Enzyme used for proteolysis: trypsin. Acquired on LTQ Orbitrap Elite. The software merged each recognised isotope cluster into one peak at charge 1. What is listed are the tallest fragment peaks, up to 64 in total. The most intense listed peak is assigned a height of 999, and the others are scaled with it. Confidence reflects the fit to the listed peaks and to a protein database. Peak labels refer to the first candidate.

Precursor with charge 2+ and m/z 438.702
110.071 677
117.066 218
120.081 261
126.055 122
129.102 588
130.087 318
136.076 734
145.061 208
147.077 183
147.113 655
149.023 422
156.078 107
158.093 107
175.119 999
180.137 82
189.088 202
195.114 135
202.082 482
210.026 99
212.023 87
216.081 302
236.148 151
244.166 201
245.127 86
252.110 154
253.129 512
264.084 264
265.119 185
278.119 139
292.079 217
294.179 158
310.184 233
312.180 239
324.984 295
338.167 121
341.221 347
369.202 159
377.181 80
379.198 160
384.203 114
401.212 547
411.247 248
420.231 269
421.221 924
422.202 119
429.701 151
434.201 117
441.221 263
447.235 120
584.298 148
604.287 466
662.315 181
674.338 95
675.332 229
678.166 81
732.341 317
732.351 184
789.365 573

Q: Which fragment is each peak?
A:
y1 175.119
y2 312.180
y3 441.221
y4 604.287
y5 675.332
y5^2+ 338.167
y6 732.341
y7 789.365
b2 145.061
b3 202.082
y1-NH3 158.093
a2 117.066
precursor-H2O^2+ 429.701
imm. H 110.071
imm. Y 136.076

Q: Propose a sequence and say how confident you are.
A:
  SGGAYEHR	99%

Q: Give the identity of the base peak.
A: m/z: 175.119 | Ion: y1 | Description: the last residue (R), charge 1+

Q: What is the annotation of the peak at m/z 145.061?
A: The peak at m/z 145.061 is assigned to b2, which represents the first 2 residues (SG), charge 1+.

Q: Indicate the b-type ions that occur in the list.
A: b2 and b3.